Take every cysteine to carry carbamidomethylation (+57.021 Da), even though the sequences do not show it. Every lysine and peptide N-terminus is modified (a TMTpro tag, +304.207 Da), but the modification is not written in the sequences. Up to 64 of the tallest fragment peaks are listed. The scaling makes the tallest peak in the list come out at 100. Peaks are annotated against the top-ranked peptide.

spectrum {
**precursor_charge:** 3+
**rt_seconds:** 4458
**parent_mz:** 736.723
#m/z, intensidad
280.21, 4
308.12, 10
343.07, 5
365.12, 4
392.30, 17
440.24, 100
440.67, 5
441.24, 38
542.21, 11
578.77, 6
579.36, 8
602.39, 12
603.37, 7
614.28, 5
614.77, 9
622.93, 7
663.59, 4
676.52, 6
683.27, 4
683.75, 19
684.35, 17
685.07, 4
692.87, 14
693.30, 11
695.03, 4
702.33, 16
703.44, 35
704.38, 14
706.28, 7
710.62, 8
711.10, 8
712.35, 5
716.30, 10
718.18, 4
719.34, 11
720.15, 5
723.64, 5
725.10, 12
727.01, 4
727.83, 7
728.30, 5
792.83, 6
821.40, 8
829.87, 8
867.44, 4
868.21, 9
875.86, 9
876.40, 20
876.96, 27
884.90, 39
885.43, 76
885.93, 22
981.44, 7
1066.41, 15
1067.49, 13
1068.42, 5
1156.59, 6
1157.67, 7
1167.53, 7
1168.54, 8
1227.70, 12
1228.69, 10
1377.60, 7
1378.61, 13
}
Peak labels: 343.07 is y4, 440.24 is y5 +P, 867.44 is y9, 981.44 is y10 +N, 392.30 is b1 +S, 602.39 is b3 +PL, 703.44 is b4 +T, 1156.59 is b8, 1227.70 is b9 +A, 614.77 is b9++, 821.40 is b13++, 885.43 is b14++ +Q, 704.38 is b4 iso1, 1228.69 is b9 iso1
Proposed sequence: SPLTPQDLANQNGQPPLGG
Conf.: 0.90
Chemical formula: C89[13C]7H155N25[15N]2O32
Matched intensity: 38%
Cleavages seen: 9 of 18
Peptide ends: one end was not made by the enzyme

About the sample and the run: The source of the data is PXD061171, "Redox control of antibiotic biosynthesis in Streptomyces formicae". The sample comes from Streptomyces formicae. Recorded for this sample: material: whole-cell biomass; medium: SFM agar; time: 5 days growth. The digestion used trypsin. For these measurements the instrument was Orbitrap Eclipse and fragmentation was done by CID. Fragment masses are of low resolution, good to about 0.5 m/z.